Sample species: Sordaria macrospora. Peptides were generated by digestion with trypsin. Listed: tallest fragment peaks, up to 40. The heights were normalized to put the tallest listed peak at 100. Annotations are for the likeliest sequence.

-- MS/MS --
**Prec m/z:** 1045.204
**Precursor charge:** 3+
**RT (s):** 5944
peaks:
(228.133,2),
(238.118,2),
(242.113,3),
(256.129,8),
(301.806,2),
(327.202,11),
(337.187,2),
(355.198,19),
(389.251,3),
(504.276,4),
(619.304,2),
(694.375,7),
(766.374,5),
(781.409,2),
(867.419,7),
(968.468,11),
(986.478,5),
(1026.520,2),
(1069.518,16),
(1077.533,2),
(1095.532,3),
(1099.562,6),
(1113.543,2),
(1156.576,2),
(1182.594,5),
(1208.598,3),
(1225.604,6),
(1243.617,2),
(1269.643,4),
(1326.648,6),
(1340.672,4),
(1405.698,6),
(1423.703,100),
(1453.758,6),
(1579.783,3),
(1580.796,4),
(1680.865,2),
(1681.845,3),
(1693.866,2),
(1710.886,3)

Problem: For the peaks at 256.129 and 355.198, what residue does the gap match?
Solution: The difference is 99.069, which corresponds to valine (V), residue mass 99.068.

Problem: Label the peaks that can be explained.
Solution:
* 228.133 = a3+
* 238.118 = b3-H2O+
* 242.113 = PGS internal
* 256.129 = b3+
* 327.202 = a4+
* 337.187 = b4-H2O+
* 355.198 = b4+
* 389.251 = y3+
* 504.276 = y4+
* 619.304 = y5+
* 694.375 = b7+
* 766.374 = y6+
* 781.409 = b8+
* 867.419 = y7+
* 968.468 = y8+
* 1026.520 = b11+
* 1069.518 = y9+
* 1095.532 = b12-H2O+
* 1113.543 = b12+
* 1182.594 = y10+
* 1269.643 = y11+
* 1326.648 = y12+
* 1340.672 = b14+
* 1405.698 = y13-H2O+
* 1423.703 = y13+
* 1453.758 = b15+
* 1579.783 = b17-H2O+
* 1580.796 = b17-NH3+
* 1680.865 = y16+
* 1693.866 = b18-NH3+
* 1710.886 = b18+

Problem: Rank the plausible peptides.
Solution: PSAVPLESGSTSLNLGSLPGSLTTTFDDTLR
Probability: 99%

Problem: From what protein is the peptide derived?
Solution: xanthine dehydrogenase (SMACR_04084, A0A8S8ZLZ7), residues 3 to 33.